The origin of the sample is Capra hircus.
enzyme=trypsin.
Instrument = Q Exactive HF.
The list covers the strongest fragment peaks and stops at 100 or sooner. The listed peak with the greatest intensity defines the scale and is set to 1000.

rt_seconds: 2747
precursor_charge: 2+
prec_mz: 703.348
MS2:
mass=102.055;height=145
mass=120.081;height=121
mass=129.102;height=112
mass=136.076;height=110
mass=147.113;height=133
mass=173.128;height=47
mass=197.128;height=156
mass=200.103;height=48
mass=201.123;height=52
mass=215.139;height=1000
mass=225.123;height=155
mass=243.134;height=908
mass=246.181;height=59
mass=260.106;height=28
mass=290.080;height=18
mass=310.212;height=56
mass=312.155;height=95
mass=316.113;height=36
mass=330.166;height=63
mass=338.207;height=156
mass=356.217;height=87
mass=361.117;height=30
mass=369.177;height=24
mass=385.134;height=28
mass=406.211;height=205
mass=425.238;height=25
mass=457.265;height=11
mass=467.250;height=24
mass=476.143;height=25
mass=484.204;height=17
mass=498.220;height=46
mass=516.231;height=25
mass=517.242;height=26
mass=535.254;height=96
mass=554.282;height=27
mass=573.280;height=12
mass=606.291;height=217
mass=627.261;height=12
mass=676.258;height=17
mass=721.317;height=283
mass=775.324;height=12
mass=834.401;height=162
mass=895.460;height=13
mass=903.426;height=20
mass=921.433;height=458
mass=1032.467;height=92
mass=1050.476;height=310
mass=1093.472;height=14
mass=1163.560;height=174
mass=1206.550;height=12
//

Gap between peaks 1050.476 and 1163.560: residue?
Observed 113.084, residue mass 113.084, matched to leucine or isoleucine (L/I).

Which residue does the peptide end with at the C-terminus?
The residue is lysine (K).

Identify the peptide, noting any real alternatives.
ELLESLDAEC(+57.02)VK
Posterior probability: 0.99

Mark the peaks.
| m/z | ion |
|---|---|
| 215.14 | a(2) |
| 243.13 | b(2) |
| 921.43 | y(8) |
| 1050.48 | y(9) |
| 721.32 | y(6) |
| 606.29 | y(5) |
| 406.21 | y(3) |
| 1163.56 | y(10) |
| 834.40 | y(7) |
| 338.21 | b(3)-H2O |
| 225.12 | b(2)-H2O |
| 102.06 | a(1) |
| 147.11 | y(1) |
| 129.10 | y(1)-H2O |
| 535.25 | y(4) |
| 312.16 | int. LES-H2O |
| 1032.47 | y(9)-H2O |
| 356.22 | b(3) |
| 330.17 | int. LES |
| 246.18 | y(2) |
| 201.12 | int. SL |
| 173.13 | int. SL-CO |
| 316.11 | int. DAE |
| 361.12 | int. AEC(+57.02) |
| 260.11 | int. C(+57.02)V |
| 554.28 | b(5)-H2O |
| 517.24 | y(4)-H2O |
| 476.14 | int. DAEC(+57.02) |
| 467.25 | b(4)-H2O |
| 903.43 | y(8)-H2O |
| 290.08 | int. EC(+57.02) |
| 573.28 | y(10)-H2O 2+ |

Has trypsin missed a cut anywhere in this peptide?
No, none.